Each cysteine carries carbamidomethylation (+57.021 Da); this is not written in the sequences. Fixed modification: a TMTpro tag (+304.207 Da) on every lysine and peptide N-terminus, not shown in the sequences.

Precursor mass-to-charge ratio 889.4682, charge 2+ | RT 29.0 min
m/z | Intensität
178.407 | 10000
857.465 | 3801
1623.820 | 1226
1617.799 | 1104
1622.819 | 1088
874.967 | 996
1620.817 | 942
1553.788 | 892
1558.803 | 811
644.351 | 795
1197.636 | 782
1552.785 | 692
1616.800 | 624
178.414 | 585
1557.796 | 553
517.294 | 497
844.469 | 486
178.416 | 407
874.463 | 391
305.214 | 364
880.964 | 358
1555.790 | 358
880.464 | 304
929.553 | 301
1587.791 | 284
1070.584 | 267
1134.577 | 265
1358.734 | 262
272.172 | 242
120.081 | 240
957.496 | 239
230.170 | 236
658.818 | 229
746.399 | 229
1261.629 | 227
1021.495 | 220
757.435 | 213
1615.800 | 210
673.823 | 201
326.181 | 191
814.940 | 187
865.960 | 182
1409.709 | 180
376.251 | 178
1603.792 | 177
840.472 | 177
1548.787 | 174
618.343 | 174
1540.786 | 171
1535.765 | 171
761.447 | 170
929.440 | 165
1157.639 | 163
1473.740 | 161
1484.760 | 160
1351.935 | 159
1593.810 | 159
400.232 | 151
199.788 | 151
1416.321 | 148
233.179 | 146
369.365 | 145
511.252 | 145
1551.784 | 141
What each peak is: 272.172 (y2 +PR), 400.232 (y3 +Q), 644.351 (y5 +PF), 757.435 (y6 +I), 1261.629 (y10), 517.294 (b2 +PD), 618.343 (b3 +T), 746.399 (b4 +Q), 874.463 (b5 +Q), 1021.495 (b6 +M[Oxidation]), 1134.577 (b7 +I), 840.472 (y7-CH4SO), 1197.636 (y10-CH4SO), 957.496 (b6-CH4SO), 1070.584 (b7-CH4SO), 857.465 (precursor-CH4SO^2), 880.464 (precursor-H2O^2), 120.081 (imm F), 305.214 (cleaved tag), 880.964 (precursor-H2O^2 iso1)
Peptide call: PDTQQM[Oxidation]IPFQPR
Assignment confidence: 90%
PTMs: oxidation on M6
Theoretical neutral mass: 1776.9153 Da
Mass error: +3.7 ppm
Backbone bonds with an ion: 8 of 11
From protein: Cleavage stimulation factor subunit 3 (CSTF3, Q12996)
Organism: Homo sapiens
Observed mass: 1776.922 Da
Stretches of unproven order: P1-D2, P8-F9, P11-R12

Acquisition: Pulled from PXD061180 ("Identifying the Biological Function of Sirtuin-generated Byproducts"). This one is from Homo sapiens. Recorded for this sample: strain: HCT116; material: cell lysate; extract: soluble fraction after 48-58 °C heat gradient; multiplexed treatments: water control, O-acetyl-ADP-ribose, ADP-ribose, nicotinamide, NAD, AMP (1 mM each). Peptides were generated by digestion with trypsin. Acquisition: HCD on Orbitrap Fusion Lumos.